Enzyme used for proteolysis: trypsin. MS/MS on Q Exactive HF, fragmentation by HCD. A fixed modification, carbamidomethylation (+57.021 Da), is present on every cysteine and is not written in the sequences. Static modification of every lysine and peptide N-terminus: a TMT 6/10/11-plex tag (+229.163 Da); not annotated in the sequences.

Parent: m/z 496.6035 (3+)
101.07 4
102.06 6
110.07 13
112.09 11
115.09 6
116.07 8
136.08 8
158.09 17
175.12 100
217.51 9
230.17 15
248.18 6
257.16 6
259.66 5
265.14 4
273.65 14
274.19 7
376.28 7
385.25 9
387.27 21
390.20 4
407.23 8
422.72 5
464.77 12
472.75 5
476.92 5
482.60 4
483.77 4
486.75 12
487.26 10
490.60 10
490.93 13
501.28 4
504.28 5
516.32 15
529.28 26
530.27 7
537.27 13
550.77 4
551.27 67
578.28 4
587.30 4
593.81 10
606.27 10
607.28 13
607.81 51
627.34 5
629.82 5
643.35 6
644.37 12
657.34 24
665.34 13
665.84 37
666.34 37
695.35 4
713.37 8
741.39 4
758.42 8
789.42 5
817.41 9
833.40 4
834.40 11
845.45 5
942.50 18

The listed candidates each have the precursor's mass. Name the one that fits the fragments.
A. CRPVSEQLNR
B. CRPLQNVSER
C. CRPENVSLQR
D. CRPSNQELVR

D

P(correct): 99%
What each peak is: 101.07: immonium Q, 102.06: immonium E, 112.09: immonium R-NH3, 158.09: y1-NH3, 175.12: y1, 230.17: whole tag, 257.16: y2-NH3, 265.14: b2-NH3^2, 273.65: b2^2, 274.19: y2, 387.27: y3, 390.20: b1, 422.72: b5^2, 486.75: b6^2, 490.60: parent-H2O^3, 490.93: parent-NH3^3, 516.32: y4, 529.28: b2-NH3, 551.27: b7^2, 607.81: b8^2, 627.34: y5-NH3, 643.35: b3, 644.37: y5, 657.34: b9^2, 713.37: b4-NH3, 741.39: y6-NH3, 758.42: y6, 845.45: y7, 942.50: y8